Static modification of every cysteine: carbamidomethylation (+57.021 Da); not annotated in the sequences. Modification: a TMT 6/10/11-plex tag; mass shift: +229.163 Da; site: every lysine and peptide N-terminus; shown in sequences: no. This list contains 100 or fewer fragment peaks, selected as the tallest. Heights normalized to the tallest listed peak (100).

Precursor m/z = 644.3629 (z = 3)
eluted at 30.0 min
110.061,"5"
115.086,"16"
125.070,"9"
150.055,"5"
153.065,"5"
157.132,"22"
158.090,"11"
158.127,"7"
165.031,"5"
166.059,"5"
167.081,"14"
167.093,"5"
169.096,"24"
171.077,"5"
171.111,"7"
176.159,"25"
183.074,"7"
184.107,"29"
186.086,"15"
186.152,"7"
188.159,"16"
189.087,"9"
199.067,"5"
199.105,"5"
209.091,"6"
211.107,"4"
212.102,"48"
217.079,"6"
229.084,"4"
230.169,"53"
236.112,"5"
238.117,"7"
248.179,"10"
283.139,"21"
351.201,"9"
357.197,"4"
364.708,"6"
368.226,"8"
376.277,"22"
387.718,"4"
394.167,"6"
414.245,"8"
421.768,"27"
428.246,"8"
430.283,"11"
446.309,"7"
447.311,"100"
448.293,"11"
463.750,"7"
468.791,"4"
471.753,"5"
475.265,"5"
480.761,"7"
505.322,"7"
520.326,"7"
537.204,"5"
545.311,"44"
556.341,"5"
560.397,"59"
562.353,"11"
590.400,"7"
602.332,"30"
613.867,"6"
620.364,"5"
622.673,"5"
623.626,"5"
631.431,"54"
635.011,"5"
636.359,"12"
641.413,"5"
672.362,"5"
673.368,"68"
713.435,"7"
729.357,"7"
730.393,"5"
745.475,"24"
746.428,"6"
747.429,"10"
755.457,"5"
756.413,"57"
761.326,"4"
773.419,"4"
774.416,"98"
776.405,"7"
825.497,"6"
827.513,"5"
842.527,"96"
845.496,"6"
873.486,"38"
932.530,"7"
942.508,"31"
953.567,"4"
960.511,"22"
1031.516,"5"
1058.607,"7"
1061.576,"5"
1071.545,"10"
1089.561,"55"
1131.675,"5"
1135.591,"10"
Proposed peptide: VTN[+0.9840]GATVSEPNAIAK 98%
Theoretical neutral mass: 1930.0777 Da
Precursor error: -5.6 ppm
Backbone bonds with an ion: 13 of 14
Source protein: GST C-terminal domain-containing protein (HaLaN_27258, A0A6A0A7T0)
Location: 52-66
Stretches of unproven order: V1-T2
Peak identities:
- 376.277: y1 +K
- 447.311: y2 +A
- 560.397: y3 +I
- 631.431: y4 +A
- 745.475: y5 +N
- 842.527: y6 +P
- 421.768: y6++
- 1058.607: y8 +SE
- 430.283: b2 +VT
- 545.311: b3 +N[+0.9840]
- 602.332: b4 +G
- 673.368: b5 +A
- 774.416: b6 +T
- 873.486: b7 +V
- 960.511: b8 +S
- 1089.561: b9 +E
- 825.497: y6-NH3
- 953.567: y7-H2O
- 756.413: b6-H2O
- 942.508: b8-H2O
- 1071.545: b9-H2O
- 845.496: a7
- 158.090: internal NA-CO
- 184.107: internal PN-CO
- 186.086: internal NA
- 189.087: internal TN[+0.9840]-CO
- 212.102: internal PN
- 217.079: internal TN[+0.9840]
- 283.139: internal PNA
- 230.169: intact tag

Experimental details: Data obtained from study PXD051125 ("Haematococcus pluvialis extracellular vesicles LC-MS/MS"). Sample details: organism: Haematococcus pluvialis; material: extracellular vesicles from culture medium; treatment: high light (350 µmol/m2/s) and sodium acetate (45 mM) stress; extract: exosome protein extraction kit, tryptic peptides; method: TMT labelling, HPLC fractionation, LC-MS/MS. Protein cleavage by trypsin.